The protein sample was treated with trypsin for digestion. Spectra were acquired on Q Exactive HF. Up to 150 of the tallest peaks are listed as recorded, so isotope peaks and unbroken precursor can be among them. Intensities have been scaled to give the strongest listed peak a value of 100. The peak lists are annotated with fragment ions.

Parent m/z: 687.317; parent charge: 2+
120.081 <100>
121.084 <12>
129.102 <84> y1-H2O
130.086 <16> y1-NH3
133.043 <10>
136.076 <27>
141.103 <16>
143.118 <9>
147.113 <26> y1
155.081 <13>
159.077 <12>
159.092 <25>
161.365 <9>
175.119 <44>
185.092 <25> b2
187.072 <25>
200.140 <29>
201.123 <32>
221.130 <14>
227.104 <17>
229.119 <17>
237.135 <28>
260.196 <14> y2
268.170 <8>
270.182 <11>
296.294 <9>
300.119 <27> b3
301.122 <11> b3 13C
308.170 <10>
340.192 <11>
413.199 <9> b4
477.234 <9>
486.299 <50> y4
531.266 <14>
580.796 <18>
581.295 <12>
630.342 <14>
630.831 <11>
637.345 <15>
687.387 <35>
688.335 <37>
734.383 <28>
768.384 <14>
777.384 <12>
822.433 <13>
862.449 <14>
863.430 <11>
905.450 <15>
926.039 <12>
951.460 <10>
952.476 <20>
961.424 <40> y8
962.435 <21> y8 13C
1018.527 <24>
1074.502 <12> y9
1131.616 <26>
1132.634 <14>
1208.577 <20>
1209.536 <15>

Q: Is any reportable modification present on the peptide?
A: Yes, the peptide has acetylation on the N-terminus.

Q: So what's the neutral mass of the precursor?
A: Using (m/z − 1.00728) × 2, the mass is 1372.619 Da.

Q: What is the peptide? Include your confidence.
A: (+42.01)-AADIDMNDPELK (99%)

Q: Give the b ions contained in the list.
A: b2, b3 and b4.